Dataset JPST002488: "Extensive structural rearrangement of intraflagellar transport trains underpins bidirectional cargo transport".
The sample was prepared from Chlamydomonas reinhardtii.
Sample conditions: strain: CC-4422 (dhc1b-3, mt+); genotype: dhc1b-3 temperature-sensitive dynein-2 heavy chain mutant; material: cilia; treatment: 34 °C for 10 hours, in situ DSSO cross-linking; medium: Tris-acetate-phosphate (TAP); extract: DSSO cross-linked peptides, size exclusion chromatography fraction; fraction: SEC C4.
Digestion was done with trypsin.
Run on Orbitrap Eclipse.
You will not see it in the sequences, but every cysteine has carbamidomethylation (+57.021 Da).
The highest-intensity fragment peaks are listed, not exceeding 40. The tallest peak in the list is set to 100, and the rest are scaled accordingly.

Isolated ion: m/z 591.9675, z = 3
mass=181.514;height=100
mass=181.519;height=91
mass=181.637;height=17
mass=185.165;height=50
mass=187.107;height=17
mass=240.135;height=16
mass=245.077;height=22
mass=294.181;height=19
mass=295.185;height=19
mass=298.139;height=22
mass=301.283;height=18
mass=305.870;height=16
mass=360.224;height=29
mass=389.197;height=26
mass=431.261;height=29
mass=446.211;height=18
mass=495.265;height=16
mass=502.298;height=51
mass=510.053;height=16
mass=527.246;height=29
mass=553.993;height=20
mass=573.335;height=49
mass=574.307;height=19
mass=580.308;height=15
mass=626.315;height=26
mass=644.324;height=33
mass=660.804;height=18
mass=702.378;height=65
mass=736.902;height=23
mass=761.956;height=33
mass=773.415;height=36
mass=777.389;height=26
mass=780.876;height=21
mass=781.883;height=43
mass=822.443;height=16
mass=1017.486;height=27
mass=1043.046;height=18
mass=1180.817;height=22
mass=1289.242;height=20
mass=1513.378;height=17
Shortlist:
  VSEAGTVIDEAEAAAAAAK (prob. 99%)
Modifications: none
Matched intensity: 35%
Bond coverage: 9 of 18
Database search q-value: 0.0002
Measured neutral mass: 1772.881 Da
Peak identities:
702.378  y8
502.298  y6
573.335  y7
773.415  y9
644.324  b7
360.224  y4
431.261  y5
527.246  b6-H2O
1017.486  y11
626.315  b7-H2O
298.139  b3-H2O
187.107  b2